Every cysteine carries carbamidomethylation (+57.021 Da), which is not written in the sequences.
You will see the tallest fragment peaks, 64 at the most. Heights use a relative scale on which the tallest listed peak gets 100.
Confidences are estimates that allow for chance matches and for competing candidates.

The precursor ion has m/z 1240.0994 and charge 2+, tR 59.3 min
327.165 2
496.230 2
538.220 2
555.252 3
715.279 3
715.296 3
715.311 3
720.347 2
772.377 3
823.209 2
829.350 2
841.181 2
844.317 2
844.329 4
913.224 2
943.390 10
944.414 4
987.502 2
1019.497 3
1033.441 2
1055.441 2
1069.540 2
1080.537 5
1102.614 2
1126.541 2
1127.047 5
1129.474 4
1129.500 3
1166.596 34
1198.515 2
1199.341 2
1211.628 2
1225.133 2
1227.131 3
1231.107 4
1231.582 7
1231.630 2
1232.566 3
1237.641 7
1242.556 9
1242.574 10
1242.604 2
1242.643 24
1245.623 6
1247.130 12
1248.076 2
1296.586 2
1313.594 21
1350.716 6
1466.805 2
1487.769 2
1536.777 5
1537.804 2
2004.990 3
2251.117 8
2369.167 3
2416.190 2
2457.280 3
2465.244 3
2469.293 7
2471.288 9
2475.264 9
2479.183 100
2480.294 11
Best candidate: NNPTQCEVWIAPPSLYLM[Oxidation]MAK, uncertain, 50% / NNPTQCEVWIAPPSLYLMM[Oxidation]AK, uncertain, 45%
The fragments leave the site open.
Source protein: Triosephosphate isomerase (tpiA, A0A3M7L7U7) | Residues: 32-52 | Taxon: Chryseobacterium nematophagum | Precursor neutral mass: 2478.184 Da
Explained peaks (best match): 2479.18 precursor, 1166.60 y10, 1313.59 b11, 943.39 b8, 1242.56 b10, 2251.12 y19, 1231.58 precursor-NH3++, 1237.64 y11, 1350.72 y12, 1536.78 y13, 844.33 b7, 1129.47 b9, 1231.11 precursor-H2O++, 715.31 int. PTQCEV, 772.38 y6, 715.28 b6, 555.25 b5, 1069.54 y9, 496.23 y4, 1296.59 b11-NH3, 538.22 b5-NH3, 327.17 int. PTQ

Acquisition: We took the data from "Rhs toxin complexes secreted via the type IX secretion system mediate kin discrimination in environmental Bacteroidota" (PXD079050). Sample source (organism): Chryseobacterium nematophagum. Conditions of this sample: material: culture supernatant (secreted proteins); time: overnight culture; extract: TCA precipitation. Cleaved with trypsin. Measured on timsTOF HT.